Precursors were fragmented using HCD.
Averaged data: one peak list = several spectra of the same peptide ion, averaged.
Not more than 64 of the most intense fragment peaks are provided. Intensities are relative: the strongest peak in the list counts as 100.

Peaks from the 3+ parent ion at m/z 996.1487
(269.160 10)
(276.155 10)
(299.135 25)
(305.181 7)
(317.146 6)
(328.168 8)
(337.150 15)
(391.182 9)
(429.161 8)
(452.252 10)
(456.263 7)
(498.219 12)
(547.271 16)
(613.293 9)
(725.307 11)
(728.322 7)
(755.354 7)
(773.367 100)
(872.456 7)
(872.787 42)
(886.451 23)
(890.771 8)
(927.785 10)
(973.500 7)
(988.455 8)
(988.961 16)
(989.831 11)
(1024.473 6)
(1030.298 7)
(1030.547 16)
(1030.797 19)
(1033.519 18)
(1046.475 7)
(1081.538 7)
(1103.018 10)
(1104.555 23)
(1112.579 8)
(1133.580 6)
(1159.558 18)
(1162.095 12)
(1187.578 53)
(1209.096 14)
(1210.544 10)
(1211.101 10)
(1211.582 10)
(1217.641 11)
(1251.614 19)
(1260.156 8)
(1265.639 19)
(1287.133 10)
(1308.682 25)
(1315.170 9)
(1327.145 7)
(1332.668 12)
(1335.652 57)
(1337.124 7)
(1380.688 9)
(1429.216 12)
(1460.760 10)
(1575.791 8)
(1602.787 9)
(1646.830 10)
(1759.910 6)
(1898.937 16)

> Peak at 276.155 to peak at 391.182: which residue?
Gap: 115.027 | Match: aspartate (D) | Residue mass: 115.027

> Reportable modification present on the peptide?
The answer is no.

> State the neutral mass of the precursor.
With 1.00728 as the proton mass, (m/z − 1.00728) × 3 = 2985.424 Da.

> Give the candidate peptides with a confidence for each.
STQPAGAPDTDWLADKDIAFLPEGVDEK
Certainty: 0.99
Runners-up: none found

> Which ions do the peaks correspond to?
m/z 276.155: y2 +EK
m/z 391.182: y3 +D
m/z 547.271: y5 +GV
m/z 773.367: y7 +PE
m/z 886.451: y8 +L
m/z 1033.519: y9 +F
m/z 1104.555: y10 +A
m/z 1217.641: y11 +I
m/z 1332.668: y12 +D
m/z 1460.760: y13 +K
m/z 1575.791: y14 +D
m/z 1646.830: y15 +A
m/z 1759.910: y16 +L
m/z 973.500: y17++ +W
m/z 1081.538: y19++ +TD
m/z 1187.578: y21++ +PD
m/z 1251.614: y23++ +GA
m/z 1287.133: y24++ +A
m/z 1335.652: y25++ +P
m/z 890.771: y25+++
m/z 317.146: b3 +STQ
m/z 613.293: b7
m/z 755.354: y7-H2O
m/z 1327.145: y25-NH3++
m/z 299.135: b3-H2O
m/z 1211.582: b23-H2O++
m/z 429.161: internal PDTD
m/z 498.219: internal PEGVD
m/z 728.322: internal PDTDWL